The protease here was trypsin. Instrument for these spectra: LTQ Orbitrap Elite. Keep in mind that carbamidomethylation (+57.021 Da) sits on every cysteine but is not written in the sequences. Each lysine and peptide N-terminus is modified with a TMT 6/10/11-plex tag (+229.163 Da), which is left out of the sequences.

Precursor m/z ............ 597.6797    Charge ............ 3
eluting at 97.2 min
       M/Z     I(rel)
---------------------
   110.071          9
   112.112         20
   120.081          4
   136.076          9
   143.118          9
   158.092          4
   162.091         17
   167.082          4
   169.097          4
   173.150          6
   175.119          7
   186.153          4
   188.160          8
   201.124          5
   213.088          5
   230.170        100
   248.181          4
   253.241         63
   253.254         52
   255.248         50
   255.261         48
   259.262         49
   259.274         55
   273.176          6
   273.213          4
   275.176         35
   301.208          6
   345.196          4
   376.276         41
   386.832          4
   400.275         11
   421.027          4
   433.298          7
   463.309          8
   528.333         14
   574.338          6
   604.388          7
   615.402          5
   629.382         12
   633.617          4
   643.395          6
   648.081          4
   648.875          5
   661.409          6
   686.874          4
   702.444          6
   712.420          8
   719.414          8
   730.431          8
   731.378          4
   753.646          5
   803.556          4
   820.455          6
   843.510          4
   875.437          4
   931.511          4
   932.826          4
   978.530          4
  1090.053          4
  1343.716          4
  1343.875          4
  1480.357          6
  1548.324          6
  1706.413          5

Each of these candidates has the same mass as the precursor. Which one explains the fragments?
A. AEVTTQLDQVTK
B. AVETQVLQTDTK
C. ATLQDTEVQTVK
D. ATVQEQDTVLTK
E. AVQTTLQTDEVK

Selected: E, AVQTTLQTDEVK. b and y ions matched: 2 for A, 3 for B, 3 for C, 3 for D and 10 for E.

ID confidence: firm, 99%
Peak annotations: 230.170 whole tag; 273.213 a1; 301.208 b1; 376.276 y1; 400.275 b2; 528.333 b3; 604.388 y3; 629.382 b4; 712.420 b5-H2O; 719.414 y4; 730.431 b5; 820.455 y5; 843.510 b6